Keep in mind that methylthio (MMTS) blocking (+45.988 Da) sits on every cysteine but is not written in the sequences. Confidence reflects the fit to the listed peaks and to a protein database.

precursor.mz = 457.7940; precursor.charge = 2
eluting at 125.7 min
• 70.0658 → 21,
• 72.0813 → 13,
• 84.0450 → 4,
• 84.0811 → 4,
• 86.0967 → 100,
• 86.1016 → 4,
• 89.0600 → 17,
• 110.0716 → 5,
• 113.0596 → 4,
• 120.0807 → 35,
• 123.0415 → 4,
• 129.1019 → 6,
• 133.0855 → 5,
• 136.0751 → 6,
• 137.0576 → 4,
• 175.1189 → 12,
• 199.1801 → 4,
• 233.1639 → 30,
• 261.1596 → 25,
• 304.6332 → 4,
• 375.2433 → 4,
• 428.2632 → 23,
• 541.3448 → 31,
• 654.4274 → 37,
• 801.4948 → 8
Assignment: LGRTLINK [0.90]
Modifications: none
Formula: C40H75N13O11
Calculated mass: 913.5709 Da
Intensity explained: 57%
Bonds covered: 4 of 7
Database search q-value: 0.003
Source protein: Exonuclease V, mitochondrial (EXO5, A6ZLA6)
Location: 2-9
Taxon: Saccharomyces cerevisiae
Neutral mass: 913.573 Da
Fragment matches: y2 +NK (261.1596); y7 (801.4948); b4 (428.2632); b5 +L (541.3448); b6 +I (654.4274); y1-H2O (129.1019); immonium K-NH3 (84.0811); immonium L/I (86.0967)

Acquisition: The sample is from Saccharomyces cerevisiae. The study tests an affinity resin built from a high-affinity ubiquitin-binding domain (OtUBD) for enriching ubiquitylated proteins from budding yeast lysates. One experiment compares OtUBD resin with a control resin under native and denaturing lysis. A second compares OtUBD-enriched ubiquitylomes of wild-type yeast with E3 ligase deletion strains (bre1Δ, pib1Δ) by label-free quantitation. Experimental condition: material: whole cell lysate, affinity pulldown eluate; medium: YPD; time: mid-exponential phase. Digestion enzyme: trypsin. Note that the instrument was Q Exactive.